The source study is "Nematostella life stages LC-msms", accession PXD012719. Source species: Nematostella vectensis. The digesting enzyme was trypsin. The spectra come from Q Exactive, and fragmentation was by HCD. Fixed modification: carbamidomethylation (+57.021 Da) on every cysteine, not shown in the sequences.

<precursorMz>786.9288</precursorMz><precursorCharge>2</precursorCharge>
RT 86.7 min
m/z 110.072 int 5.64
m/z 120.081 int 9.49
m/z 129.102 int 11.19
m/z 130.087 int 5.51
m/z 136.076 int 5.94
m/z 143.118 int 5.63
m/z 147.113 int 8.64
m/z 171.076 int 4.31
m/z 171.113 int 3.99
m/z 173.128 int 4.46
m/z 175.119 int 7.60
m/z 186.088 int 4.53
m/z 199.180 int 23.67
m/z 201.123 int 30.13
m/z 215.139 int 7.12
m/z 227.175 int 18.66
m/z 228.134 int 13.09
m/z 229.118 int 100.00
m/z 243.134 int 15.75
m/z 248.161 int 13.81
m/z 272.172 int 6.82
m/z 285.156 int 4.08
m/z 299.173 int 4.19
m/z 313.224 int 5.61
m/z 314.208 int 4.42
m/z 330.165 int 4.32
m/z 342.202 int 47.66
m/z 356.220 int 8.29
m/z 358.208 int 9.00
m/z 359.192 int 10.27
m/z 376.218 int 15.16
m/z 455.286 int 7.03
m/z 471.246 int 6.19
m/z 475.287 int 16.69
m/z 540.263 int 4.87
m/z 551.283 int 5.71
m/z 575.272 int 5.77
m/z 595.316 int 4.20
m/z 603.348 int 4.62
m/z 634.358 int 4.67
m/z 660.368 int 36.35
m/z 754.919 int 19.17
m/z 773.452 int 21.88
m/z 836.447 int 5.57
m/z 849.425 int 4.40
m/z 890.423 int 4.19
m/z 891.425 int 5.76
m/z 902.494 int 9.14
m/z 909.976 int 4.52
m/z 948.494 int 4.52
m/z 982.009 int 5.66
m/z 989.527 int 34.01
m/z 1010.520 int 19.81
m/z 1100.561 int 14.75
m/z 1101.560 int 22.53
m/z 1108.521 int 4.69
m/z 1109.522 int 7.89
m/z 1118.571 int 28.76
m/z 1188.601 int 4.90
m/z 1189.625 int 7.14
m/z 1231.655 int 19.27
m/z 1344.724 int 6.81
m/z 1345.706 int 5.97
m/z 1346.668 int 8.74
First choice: VEILESELGQVQTK (0.99)
Modifications: none
Molecular formula: C68H117N17O25
Calculated mass: 1571.8407 Da
Precursor mass error: +1.5 ppm
Intensity explained: 72%
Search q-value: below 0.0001
Source protein: G-protein coupled receptors family 1 profile domain-containing protein (NEMVEDRAFT_v1g221088, A7T1W3)
Annotated peaks:
m/z 110.072 int 5.64 id unassigned
m/z 120.081 int 9.49 id unassigned
m/z 129.102 int 11.19 id y1-H2O
m/z 130.087 int 5.51 id y1-NH3
m/z 136.076 int 5.94 id unassigned
m/z 143.118 int 5.63 id int(LG-CO)
m/z 147.113 int 8.64 id y1
m/z 171.076 int 4.31 id unassigned
m/z 171.113 int 3.99 id int(LG)
m/z 173.128 int 4.46 id unassigned
m/z 175.119 int 7.60 id unassigned
m/z 186.088 int 4.53 id int(GQ)
m/z 199.180 int 23.67 id int(IL-CO)
m/z 201.123 int 30.13 id a2
m/z 215.139 int 7.12 id int(EI-CO)
m/z 227.175 int 18.66 id int(IL)
m/z 228.134 int 13.09 id int(QV)
m/z 229.118 int 100.00 id b2
m/z 243.134 int 15.75 id int(EI)
m/z 248.161 int 13.81 id y2
m/z 272.172 int 6.82 id unassigned
m/z 285.156 int 4.08 id int(GQV)
m/z 299.173 int 4.19 id int(LGQ)
m/z 313.224 int 5.61 id unassigned
m/z 314.208 int 4.42 id a3
m/z 330.165 int 4.32 id int(LES)
m/z 342.202 int 47.66 id b3
m/z 356.220 int 8.29 id int(EIL)
m/z 358.208 int 9.00 id y3-H2O
m/z 359.192 int 10.27 id y3-NH3
m/z 376.218 int 15.16 id y3
m/z 455.286 int 7.03 id b4
m/z 471.246 int 6.19 id unassigned
m/z 475.287 int 16.69 id y4
m/z 540.263 int 4.87 id unassigned
m/z 551.283 int 5.71 id unassigned
m/z 575.272 int 5.77 id unassigned
m/z 595.316 int 4.20 id unassigned
m/z 603.348 int 4.62 id y5
m/z 634.358 int 4.67 id unassigned
m/z 660.368 int 36.35 id y6
m/z 754.919 int 19.17 id unassigned
m/z 773.452 int 21.88 id y7
m/z 836.447 int 5.57 id unassigned
m/z 849.425 int 4.40 id unassigned
m/z 890.423 int 4.19 id unassigned
m/z 891.425 int 5.76 id unassigned
m/z 902.494 int 9.14 id y8
m/z 909.976 int 4.52 id unassigned
m/z 948.494 int 4.52 id unassigned
m/z 982.009 int 5.66 id unassigned
m/z 989.527 int 34.01 id y9
m/z 1010.520 int 19.81 id unassigned
m/z 1100.561 int 14.75 id y10-H2O
m/z 1101.560 int 22.53 id unassigned
m/z 1108.521 int 4.69 id unassigned
m/z 1109.522 int 7.89 id unassigned
m/z 1118.571 int 28.76 id y10
m/z 1188.601 int 4.90 id unassigned
m/z 1189.625 int 7.14 id unassigned
m/z 1231.655 int 19.27 id y11
m/z 1344.724 int 6.81 id unassigned
m/z 1345.706 int 5.97 id unassigned
m/z 1346.668 int 8.74 id unassigned